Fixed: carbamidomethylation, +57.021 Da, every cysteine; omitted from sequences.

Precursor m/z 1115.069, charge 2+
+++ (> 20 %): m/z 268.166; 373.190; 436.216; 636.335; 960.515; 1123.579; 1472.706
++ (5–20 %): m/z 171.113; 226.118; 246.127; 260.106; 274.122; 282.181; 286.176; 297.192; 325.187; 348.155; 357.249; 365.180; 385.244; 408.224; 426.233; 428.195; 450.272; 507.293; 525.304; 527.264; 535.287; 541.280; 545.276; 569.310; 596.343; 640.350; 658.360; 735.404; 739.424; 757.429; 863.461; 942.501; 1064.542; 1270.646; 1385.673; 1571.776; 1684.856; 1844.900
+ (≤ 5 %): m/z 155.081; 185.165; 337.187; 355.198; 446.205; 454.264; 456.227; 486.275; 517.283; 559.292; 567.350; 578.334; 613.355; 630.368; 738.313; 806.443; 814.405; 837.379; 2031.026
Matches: {"ATLVCLVSDFYPGAVTVAW[Dioxidation]K": "high, 90%"}
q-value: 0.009
Measured neutral mass: 2228.123 Da
Peaks accounted for: y2 +W[Dioxidation]K 365.180 | y3 +A 436.216 | y4 +V 535.287 | y5 +T 636.335 | y6 +V 735.404 | y7 +A 806.443 | y8 +G 863.461 | y9 +P 960.515 | y10 +Y 1123.579 | y11 +F 1270.646 | y12 +D 1385.673 | y13 +S 1472.706 | y14 +V 1571.776 | y15 +L 1684.856 | y16 +C 1844.900 | b3 +ATL 286.176 | b4 +V 385.244 | b5 +C 545.276 | b6 +L 658.360 | b7 +V 757.429 | y2-NH3 348.155 | y9-H2O 942.501 | b2-H2O 155.081 | b3-H2O 268.166 | b5-H2O 527.264 | b6-H2O 640.350 | b7-H2O 739.424 | a4 357.249 | a5 517.283 | a6 630.368 | internal AV 171.113 | internal PGA 226.118 | internal CL-CO 246.127 | internal VC 260.106 | internal CL 274.122 | internal PGAV 325.187 | internal LVC 373.190 | internal PGAVT 426.233 | internal LVCL 486.275 | internal PGAVTV 525.304

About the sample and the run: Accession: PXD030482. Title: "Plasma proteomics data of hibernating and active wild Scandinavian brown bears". The biological material was derived from Ursus arctos arctos. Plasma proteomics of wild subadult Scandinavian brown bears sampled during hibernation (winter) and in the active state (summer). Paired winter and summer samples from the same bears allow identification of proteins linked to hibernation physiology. Sample conditions: material: blood plasma (EDTA); extract: 50K MWCO filter permeate. Proteins were digested with trypsin. Instrument: Q Exactive HF; fragmentation: HCD.